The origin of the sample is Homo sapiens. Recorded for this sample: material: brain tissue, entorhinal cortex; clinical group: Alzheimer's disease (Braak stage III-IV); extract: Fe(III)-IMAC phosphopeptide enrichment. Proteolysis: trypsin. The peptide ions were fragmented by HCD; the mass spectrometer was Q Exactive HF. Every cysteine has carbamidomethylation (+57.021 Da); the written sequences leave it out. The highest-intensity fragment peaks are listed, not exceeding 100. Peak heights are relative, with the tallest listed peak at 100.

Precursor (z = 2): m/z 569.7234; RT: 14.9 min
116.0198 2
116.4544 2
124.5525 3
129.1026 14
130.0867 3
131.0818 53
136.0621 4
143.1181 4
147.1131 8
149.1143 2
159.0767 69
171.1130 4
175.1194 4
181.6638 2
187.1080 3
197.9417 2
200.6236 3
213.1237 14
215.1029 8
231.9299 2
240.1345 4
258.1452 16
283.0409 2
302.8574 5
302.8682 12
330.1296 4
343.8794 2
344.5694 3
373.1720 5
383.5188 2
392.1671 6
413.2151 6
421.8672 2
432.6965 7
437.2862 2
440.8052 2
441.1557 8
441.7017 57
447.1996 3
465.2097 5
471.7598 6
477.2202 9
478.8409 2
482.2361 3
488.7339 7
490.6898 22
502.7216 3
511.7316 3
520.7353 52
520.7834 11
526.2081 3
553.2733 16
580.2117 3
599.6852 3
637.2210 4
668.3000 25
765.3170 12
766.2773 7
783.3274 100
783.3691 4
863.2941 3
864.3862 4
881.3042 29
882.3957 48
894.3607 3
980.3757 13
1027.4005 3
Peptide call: SAVDDAS[Phospho]HEK (confident, 99%)
Modifications: phosphorylation on S7 | Formula: C42H68N13O22P | Calculated monoisotopic mass: 1137.4339 Da | Source protein: Cocaine- and amphetamine-regulated transcript protein (CARTPT, Q16568) | Protein's organism: Homo sapiens | Specificity: one end was not made by the enzyme
Fragment assignments:
129.1026	y1-H2O+
130.0867	y1-NH3+
131.0818	a2+
143.1181	internal AV-CO
147.1131	y1+
159.0767	b2+
171.1130	internal AV
187.1080	internal VD-CO
215.1029	internal VD
240.1345	b3-H2O+
258.1452	b3+
330.1296	internal VDD
373.1720	b4+
392.1671	y7-H3PO4++
413.2151	y3+
441.1557	y7++
441.7017	y8-H3PO4++
477.2202	y9-H3PO4++
482.2361	y4-H3PO4+
490.6898	y8++
520.7353	precursor-H3PO4++
526.2081	y9++
553.2733	y5-H3PO4+
580.2117	y4+
668.3000	y6-H3PO4+
765.3170	b8-H3PO4+
766.2773	y6+
783.3274	y7-H3PO4+
863.2941	b8+
881.3042	y7+
882.3957	y8-H3PO4+
894.3607	b9-H3PO4+
980.3757	y8+